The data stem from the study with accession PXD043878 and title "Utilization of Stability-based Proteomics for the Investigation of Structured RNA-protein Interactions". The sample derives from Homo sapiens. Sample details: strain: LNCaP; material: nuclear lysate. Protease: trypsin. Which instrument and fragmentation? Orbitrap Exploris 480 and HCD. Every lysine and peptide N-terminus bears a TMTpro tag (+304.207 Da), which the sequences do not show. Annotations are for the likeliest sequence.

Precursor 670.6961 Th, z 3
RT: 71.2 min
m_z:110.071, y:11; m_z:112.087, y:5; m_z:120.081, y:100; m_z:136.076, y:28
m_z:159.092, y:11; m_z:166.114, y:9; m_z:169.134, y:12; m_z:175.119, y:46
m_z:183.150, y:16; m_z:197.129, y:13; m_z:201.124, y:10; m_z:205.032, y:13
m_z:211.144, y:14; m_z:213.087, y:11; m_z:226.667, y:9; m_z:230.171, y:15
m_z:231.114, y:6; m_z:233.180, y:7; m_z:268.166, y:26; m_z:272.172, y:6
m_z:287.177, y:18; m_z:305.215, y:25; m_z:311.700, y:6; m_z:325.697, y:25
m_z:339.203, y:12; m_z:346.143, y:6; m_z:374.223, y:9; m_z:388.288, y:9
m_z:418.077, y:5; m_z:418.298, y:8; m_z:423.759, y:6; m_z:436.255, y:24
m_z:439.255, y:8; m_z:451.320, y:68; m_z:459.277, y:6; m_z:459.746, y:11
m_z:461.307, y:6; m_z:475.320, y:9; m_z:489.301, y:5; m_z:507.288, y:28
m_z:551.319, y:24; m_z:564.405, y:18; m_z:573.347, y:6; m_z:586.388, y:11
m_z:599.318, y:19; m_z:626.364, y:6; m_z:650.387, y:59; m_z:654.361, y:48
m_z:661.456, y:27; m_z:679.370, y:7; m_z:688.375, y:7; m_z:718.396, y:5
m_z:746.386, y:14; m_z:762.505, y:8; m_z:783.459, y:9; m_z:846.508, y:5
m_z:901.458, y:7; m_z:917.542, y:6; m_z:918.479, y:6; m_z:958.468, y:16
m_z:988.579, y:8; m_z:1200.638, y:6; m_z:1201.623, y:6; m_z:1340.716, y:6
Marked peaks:
175.12	y(1)
166.11	y(2)++
573.35	y(4)
287.18	y(4)++
688.38	y(5)
918.48	y(7)
459.75	y(7)++
436.26	b(1)
507.29	b(2)
654.36	b(3)
901.46	y(7)-NH3
626.36	a(3)
346.14	DMV internal
439.26	PLLD internal
112.09	immonium R-NH3
120.08	immonium F
305.22	intact tag
Best match: MAFPLLDMVDLERR
Estimated probability: 0.99
Not ruled out: nothing close
Mods: only the fixed ones
Calculated mass: 2009.0763 Da
Taxon: Homo sapiens
Order not fixed by the main ion series: P4-D7, M8-V9, L11-E12